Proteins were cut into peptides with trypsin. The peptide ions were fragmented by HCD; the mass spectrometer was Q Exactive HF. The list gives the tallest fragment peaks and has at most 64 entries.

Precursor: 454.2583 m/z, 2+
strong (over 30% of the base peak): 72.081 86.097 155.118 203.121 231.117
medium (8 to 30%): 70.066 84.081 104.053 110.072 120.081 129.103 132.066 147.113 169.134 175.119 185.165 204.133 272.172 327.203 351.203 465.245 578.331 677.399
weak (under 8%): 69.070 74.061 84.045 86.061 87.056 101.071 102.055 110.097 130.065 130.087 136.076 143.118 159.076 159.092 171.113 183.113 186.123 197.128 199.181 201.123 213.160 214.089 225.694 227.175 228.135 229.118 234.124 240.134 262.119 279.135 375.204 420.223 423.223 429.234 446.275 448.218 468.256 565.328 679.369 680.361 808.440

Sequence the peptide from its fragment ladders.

Precursor record: m/z 454.2583 | charge 2+ | neutral mass 906.502 Da.

The y series is read from the C-terminus and starts from water plus a proton (19.018):
y1 147.113: +128.095 = K
y2 204.133: +57.020 = G
y3 351.203: +147.070 = F
y4 465.245: +114.042 = N
y5 578.331: +113.086 = L/I
y6 677.399: +99.068 = V
y7 808.440: +131.041 = M
Last y ion to whole peptide (MH+): 99.07 = V

Record: peptide VMVLNFGK, matched; mass 906.500 Da, calculated. The masses do not tell L from I, so that choice is not read from the ladders.

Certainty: confident, 99%
Fragment annotation: 203.121 (a2), 72.081 (Imm-V), 86.097 (Imm-L/I), 231.117 (b2), 120.081 (Imm-F), 677.399 (y6), 351.203 (y3), 578.331 (y5), 465.245 (y4), 129.103 (y1-18), 84.081 (Imm-K-17), 327.203 (int(VLN)), 147.113 (y1), 204.133 (y2), 104.053 (Imm-M), 185.165 (int(VL-28)), 228.135 (int(LN)), 213.160 (int(VL)), 130.087 (y1-17), 186.123 (y2-18), 234.124 (int(NF-28)), 448.218 (y4-17), 262.119 (int(NF)), 808.440 (y7), 87.056 (Imm-N), 375.204 (int(LNF))